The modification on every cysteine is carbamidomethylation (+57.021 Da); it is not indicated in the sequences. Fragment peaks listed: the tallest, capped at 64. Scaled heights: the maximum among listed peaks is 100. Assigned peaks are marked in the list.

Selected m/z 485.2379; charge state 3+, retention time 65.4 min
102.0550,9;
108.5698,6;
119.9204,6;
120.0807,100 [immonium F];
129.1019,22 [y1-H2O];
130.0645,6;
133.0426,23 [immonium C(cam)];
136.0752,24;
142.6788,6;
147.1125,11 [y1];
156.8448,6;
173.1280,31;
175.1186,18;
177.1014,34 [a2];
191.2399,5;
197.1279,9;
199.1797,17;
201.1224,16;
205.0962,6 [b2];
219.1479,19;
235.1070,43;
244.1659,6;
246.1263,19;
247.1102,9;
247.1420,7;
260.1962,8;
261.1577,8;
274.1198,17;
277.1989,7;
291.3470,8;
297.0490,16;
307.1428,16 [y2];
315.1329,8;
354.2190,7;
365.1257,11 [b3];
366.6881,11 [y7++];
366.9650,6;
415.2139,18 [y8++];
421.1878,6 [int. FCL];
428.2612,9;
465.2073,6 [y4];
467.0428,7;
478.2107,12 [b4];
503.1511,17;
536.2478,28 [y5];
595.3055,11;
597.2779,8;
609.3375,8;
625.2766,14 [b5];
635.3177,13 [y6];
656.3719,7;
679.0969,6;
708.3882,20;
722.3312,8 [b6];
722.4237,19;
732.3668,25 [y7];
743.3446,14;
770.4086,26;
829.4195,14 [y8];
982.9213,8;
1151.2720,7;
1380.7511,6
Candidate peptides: {"GFCLFPPVAGTCK": "99%"}
PTMs: only the fixed ones
Molecular formula: C66H100N16O17S2
Monoisotopic mass: 1452.6894 Da
Precursor error: +1.7 ppm
Share of listed intensity explained: 42%
Backbone bonds with an ion: 10 of 12
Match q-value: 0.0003
Source protein: KappaPI-actitoxin-Avd3e-like (LOC116295041, A0A6P8HTQ4)
Protein positions: 79-91
Measured neutral mass: 1452.692 Da

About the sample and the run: The sample was sourced from Actinia fragacea. The sample: material: nematocysts; extract: SDT buffer protein extract, trypsin digest. Protease: trypsin. Acquired on Q Exactive HF.